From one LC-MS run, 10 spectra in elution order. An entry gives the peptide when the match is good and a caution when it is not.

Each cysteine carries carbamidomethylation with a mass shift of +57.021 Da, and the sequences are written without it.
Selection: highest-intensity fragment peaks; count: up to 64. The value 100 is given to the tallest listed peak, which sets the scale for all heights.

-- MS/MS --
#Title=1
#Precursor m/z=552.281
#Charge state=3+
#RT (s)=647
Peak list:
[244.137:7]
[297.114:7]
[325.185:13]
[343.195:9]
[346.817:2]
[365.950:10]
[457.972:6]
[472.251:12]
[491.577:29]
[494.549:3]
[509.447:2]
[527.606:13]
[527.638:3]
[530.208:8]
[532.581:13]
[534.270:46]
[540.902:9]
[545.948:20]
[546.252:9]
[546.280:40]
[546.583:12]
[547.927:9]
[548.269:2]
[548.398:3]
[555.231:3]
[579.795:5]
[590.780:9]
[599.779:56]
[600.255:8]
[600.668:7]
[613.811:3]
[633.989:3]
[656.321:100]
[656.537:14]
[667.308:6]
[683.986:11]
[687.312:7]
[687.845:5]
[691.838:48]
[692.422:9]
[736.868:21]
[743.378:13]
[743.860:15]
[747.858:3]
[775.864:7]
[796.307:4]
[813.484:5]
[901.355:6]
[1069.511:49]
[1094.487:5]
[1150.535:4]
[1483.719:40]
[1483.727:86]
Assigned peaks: 1069.51: y9 | 599.78: y10++ +E | 656.32: y11++ +I | 691.84: y12++ +A | 1483.73: y13 +T | 343.20: b4 | 590.78: y10-H2O++ | 325.19: b4-H2O | 545.95: parent-H2O+++ | 546.28: parent-H2O+++ isotope
Suggested sequence: GLTAIEAESENAHRR with an M+1 precursor, probability 0.90
PTMs: none | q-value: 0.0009 | Residues whose order the peaks leave open: G1-L2, A7-R15

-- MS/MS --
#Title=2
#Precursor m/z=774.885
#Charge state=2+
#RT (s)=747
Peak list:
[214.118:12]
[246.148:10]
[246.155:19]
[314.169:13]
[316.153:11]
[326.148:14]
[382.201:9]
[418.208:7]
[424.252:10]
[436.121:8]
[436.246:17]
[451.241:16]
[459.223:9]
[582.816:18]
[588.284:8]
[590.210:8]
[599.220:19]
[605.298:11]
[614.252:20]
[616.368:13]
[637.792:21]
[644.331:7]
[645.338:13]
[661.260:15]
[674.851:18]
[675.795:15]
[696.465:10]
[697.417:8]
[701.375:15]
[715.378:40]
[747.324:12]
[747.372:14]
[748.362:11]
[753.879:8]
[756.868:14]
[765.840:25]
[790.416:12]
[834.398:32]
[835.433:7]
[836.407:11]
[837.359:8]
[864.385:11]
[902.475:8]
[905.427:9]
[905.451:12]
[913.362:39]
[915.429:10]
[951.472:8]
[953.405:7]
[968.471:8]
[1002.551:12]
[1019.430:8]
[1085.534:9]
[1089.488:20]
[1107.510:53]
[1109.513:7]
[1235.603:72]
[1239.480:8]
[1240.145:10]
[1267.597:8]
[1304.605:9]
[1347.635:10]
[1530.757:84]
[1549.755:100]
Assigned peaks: 246.16: y2 +AR | 747.37: y7 | 834.40: y8 +S | 905.43: y9 +A | 1107.51: y10 +W(+15.99) | 1235.60: y11 +K | 674.85: y12++ +I | 314.17: b3 +EAI | 644.33: b5 +KW(+15.99) | 715.38: b6 +A | 1089.49: y10-H2O | 424.25: b4-H2O
Suggested sequence: EAIKW(+15.99)ASTGDIDAR, probability 0.90
PTMs: oxidation on W5 | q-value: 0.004 | Residues whose order the peaks leave open: E1-A2, T8-D12, A13-R14

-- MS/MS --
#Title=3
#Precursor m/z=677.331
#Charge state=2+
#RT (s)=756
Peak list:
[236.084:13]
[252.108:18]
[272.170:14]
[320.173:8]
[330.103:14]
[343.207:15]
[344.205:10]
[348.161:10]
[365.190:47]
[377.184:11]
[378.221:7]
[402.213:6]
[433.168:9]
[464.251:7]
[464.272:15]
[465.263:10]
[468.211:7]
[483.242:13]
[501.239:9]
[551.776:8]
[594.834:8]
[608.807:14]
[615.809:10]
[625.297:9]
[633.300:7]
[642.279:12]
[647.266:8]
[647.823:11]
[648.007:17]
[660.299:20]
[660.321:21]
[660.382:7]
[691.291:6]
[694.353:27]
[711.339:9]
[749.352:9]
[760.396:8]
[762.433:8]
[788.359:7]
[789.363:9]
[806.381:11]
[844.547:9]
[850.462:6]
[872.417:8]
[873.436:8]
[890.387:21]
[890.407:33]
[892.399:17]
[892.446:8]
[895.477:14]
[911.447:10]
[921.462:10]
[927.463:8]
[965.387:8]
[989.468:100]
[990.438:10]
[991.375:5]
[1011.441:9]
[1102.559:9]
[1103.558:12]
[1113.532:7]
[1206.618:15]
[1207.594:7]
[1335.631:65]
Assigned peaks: 272.17: y2 +PR | 343.21: y3 +A | 660.32: y5 +W(+15.99)D | 789.36: y6 +E | 890.41: y7 +T | 989.47: y8 +V | 1102.56: y9 +I | 551.78: y9++ | 252.11: b2 +NH | 365.19: b3 +I | 694.35: b6 +VTE | 1011.44: b8 +W(+15.99)D | 348.16: b3-NH3 | 433.17: int. TEW(+15.99) | 1103.56: y9 isotope
Suggested sequence: NHIVTEW(+15.99)DAPR, probability 0.75

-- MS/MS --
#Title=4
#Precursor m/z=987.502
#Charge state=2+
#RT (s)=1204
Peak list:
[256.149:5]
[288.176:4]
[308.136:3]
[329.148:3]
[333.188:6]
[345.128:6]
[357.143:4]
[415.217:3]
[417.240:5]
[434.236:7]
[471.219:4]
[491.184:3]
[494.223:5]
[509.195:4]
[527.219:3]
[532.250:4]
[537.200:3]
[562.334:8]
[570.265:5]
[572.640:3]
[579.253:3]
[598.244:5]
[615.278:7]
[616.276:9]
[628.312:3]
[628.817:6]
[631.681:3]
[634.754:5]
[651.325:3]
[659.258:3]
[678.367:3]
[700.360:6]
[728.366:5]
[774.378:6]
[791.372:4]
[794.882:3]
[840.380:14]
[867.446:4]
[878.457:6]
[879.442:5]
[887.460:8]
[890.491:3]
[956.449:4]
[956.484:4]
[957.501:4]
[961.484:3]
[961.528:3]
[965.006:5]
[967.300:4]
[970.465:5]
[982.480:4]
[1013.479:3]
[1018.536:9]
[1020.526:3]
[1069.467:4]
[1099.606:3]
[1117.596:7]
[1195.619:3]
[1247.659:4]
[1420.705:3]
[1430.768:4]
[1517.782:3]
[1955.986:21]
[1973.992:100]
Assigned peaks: 333.19: y2 +WK | 434.24: y3 +T | 562.33: y4 +K | 961.53: y8 | 1018.54: y9 +G | 1117.60: y10 +V | 1430.77: y13 +ALE | 887.46: y16++ +QNT | 329.15: b3 +EAQ | 615.28: b6 +NTA | 728.37: b7 +L | 956.48: b9 +EV | 1013.48: b10 +G | 774.38: y6-NH3 | 1099.61: y10-H2O | 878.46: y16-H2O++ | 527.22: b5-NH3 | 598.24: b6-NH3 | 840.38: b8-NH3 | 700.36: a7 | 1973.99: parent | 415.22: int. TALE
Suggested sequence: EAQNTALEVGAVNDKTWK, probability 0.99
PTMs: none | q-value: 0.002 | Residues whose order the peaks leave open: E1-A2, N4-T5, A11-D14, W17-K18

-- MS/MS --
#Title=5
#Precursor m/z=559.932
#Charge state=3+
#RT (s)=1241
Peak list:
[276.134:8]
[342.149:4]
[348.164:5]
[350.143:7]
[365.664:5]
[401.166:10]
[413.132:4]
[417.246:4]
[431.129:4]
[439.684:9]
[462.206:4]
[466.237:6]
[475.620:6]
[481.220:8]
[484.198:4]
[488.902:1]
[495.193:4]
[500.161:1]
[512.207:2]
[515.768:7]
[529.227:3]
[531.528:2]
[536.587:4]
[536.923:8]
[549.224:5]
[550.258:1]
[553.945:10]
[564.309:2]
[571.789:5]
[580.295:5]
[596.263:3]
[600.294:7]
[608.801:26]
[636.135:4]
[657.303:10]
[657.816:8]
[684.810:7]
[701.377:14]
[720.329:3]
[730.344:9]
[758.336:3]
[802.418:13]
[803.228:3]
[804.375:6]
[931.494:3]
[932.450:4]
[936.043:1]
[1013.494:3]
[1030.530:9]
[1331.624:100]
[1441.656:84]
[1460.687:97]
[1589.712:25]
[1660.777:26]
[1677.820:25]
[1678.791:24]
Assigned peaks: 417.25: y3 +IER | 564.31: y4 +F | 701.38: y5 +H | 802.42: y6 +T | 466.24: y7++ +E | 1030.53: y8 +V | 515.77: y8++ | 580.30: y9++ +E | 608.80: y10++ +G | 1331.62: y11 +N(+0.98) | 730.34: y12++ +Q | 462.21: b4 | 1013.49: y8-NH3 | 600.29: y10-NH3++ | 657.30: y11-H2O++ | 1441.66: y12-H2O | 1589.71: y13-NH3 | 549.22: b10-NH3++ | 276.13: int. FQ | 401.17: int. N(+0.98)GEV
Suggested sequence: AFQN(+0.98)GEVETHFIER, probability 0.99
PTMs: deamidation on N4 | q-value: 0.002 | Residues whose order the peaks leave open: A1-F2, I12-R14

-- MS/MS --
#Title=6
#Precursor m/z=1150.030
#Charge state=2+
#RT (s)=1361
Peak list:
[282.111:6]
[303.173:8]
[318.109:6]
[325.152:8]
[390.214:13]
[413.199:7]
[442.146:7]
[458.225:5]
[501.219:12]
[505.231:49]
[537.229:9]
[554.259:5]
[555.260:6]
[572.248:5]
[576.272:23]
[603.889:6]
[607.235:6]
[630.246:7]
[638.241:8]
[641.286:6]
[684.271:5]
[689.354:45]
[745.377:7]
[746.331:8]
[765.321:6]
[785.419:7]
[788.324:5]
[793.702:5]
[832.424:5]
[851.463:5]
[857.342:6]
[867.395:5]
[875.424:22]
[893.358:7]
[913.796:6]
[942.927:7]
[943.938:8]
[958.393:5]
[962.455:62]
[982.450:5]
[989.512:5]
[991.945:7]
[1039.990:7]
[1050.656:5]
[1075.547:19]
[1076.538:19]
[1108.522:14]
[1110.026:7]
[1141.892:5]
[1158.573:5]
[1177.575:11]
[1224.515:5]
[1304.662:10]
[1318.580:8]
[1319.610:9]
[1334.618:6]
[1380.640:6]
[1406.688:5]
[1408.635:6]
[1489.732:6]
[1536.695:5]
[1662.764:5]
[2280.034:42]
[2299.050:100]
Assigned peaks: 303.17: y2 +QR | 390.21: y3 +S | 505.23: y4 +D | 576.27: y5 +A | 689.35: y6 +L | 875.42: y8 +GE | 962.46: y9 +S | 1075.55: y10 +L | 1304.66: y12 +QT | 942.93: y18++ | 746.33: b8 | 893.36: b9 +M(+15.99) | 1158.57: y11-H2O | 554.26: b6-H2O | 641.29: b7-H2O | 1318.58: b13-H2O | 555.26: b6-H2O isotope
Suggested sequence: DAINSASSM(+15.99)TQTLSGELADSQR with an M+1 precursor, probability 0.98
PTMs: oxidation on M9 | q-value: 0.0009 | Residues whose order the peaks leave open: D1-N4, S5-S8, Q11-T12, G15-E16, Q21-R22

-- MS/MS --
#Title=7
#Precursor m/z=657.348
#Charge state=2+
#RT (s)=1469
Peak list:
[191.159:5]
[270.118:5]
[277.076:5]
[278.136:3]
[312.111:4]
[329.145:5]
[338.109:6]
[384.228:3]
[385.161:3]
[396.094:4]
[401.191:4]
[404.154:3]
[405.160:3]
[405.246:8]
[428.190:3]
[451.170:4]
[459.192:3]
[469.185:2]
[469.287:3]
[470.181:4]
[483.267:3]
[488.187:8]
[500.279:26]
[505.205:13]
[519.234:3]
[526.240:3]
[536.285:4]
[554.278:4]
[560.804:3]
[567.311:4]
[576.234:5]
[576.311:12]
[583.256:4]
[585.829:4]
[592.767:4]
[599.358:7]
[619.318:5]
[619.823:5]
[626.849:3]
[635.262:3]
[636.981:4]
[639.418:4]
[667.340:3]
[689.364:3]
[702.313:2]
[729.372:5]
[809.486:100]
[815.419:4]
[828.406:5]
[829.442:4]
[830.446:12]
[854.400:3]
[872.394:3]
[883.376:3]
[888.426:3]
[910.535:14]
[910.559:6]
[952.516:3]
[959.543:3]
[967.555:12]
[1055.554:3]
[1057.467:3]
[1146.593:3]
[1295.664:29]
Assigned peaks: 500.28: y4 | 599.36: y5 +V | 809.49: y7 +PL | 405.25: y7++ | 910.54: y8 +T | 967.56: y9 +G | 404.15: b4 | 505.21: b5 +T | 576.31: y10-H2O++ | 619.82: y11-H2O++
Suggested sequence: GSW(+15.99)GTPLVPVER, probability 0.40

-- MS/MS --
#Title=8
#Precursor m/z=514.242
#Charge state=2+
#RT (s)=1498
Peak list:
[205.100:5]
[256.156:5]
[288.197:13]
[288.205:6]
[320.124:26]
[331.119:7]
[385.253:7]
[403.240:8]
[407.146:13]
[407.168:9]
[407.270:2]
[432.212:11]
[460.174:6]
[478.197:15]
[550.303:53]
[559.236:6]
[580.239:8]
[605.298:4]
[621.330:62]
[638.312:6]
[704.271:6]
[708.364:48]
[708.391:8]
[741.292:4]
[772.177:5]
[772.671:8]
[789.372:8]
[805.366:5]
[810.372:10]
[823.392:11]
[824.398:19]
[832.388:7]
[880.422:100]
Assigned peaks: 708.36: y6 | 823.39: y7 +D | 880.42: y8 +G | 205.10: b2 +FG | 320.12: b3 +D | 805.37: y7-H2O
Suggested sequence: FGDVM(+31.99)EAVK, probability 0.40

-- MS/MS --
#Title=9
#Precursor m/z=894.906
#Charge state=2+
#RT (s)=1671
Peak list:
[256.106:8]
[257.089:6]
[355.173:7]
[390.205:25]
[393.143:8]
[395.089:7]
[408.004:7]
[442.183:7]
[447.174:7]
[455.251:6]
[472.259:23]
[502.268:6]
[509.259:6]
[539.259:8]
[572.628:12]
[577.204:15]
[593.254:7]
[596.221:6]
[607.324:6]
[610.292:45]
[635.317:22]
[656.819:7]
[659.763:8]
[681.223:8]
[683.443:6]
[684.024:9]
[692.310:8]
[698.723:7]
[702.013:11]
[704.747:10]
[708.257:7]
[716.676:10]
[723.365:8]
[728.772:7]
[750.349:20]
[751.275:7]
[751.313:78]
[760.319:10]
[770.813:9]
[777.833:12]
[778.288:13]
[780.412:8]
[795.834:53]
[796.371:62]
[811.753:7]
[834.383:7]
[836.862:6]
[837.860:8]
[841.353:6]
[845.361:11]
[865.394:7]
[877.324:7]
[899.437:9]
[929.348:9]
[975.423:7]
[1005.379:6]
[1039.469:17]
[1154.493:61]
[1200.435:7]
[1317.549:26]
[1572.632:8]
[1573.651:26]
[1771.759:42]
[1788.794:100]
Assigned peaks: 390.21: y3 +SQR | 610.29: y5 +GY | 796.37: y6 +W | 1039.47: y8 +NE | 1154.49: y9 +D | 1317.55: y10 +Y | 760.32: y11++ +W(+15.99) | 795.83: y12++ +A | 845.36: y13++ +V | 472.26: b4 | 635.32: b5 +Y | 750.35: b6 +D | 751.31: y11-H2O++ | 1572.63: y12-H2O | 1573.65: y12-NH3 | 836.86: y13-NH3++ | 975.42: b8-H2O | 607.32: a5 | 1788.79: parent | 393.14: int. YDN
Suggested sequence: VVAW(+15.99)YDNEWGYSQR, probability 0.90
PTMs: oxidation on W4 | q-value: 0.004 | Residues whose order the peaks leave open: N7-E8, G10-Y11, S12-R14

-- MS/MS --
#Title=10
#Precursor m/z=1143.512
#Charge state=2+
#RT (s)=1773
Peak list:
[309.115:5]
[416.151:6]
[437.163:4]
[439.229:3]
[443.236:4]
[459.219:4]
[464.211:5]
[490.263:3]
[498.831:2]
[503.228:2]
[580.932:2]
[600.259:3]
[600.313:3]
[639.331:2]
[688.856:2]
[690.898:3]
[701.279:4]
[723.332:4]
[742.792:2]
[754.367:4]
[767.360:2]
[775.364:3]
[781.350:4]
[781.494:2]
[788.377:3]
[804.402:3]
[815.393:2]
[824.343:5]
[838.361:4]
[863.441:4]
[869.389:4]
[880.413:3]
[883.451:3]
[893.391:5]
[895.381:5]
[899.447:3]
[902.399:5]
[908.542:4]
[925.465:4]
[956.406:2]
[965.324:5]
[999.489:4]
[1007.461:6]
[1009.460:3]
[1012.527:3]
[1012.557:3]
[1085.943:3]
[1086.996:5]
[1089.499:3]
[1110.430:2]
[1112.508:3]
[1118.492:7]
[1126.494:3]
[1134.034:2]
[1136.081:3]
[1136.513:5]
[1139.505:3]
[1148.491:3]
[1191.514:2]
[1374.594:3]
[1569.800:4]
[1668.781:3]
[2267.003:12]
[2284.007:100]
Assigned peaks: 723.33: y7 | 895.38: y9 +DG | 1139.51: y11 +MI | 503.23: b6 | 902.40: b10 | 439.23: b6-CH4SO | 1374.59: b15-NH3
Suggested sequence: GM(+15.99)AGGLN(+0.98)GINSSAMIDGGEFDGAK, probability 0.65; GM(+15.99)AGGLNGINSSAMIDGGEFDGAK with an M+1 precursor, probability 0.10

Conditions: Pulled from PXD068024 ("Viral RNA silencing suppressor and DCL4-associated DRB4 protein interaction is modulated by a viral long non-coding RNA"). Species of origin: Nicotiana benthamiana. The study searches for host protein partners of the beet necrotic yellow vein virus silencing suppressor p14 in Nicotiana benthamiana leaves. Partners were captured by anti-Flag immunoprecipitation of transiently expressed Flag-p14 (against untagged p14) and by TurboID proximity labelling of TurboID-EYFP-p14 (against TurboID-EYFP), three biological replicates per construct, followed by LC-MS/MS. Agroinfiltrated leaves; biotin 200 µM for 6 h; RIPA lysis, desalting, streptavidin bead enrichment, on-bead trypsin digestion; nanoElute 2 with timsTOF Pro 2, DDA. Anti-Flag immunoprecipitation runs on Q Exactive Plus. Sample conditions: material: leaf; treatment: TurboID-EYFP-p14 (bait); extract: streptavidin enrichment of biotinylated proteins; dose: 200 µM biotin; time: 40 h post-infiltration plus 6 h biotin; method: timsTOF Pro 2, DDA. Protease: trypsin.